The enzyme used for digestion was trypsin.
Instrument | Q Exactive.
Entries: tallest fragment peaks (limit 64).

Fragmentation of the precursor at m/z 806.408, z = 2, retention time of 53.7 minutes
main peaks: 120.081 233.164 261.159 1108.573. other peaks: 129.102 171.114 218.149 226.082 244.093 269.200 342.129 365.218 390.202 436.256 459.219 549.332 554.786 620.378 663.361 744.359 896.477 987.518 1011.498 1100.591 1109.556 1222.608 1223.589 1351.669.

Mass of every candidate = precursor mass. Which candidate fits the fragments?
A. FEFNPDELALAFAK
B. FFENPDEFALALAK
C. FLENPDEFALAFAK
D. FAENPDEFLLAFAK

C, sequence FLENPDEFALAFAK. Totals of matched b and y ions: 5 for A, 1 for B, 13 for C and 4 for D.

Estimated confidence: confident
Fragment annotation: a2 233.164; y10 1108.573; imm. F 120.081; b2 261.159; y10²⁺ 554.786; y4 436.256; y11 1222.608; y2 218.149; y6 620.378; y3 365.218; y12 1351.669; int PDE 342.129; y8 896.477; y1-H2O 129.102; b3 390.202; y5 549.332; int EN 244.093; y9 1011.498; int EN-H2O 226.082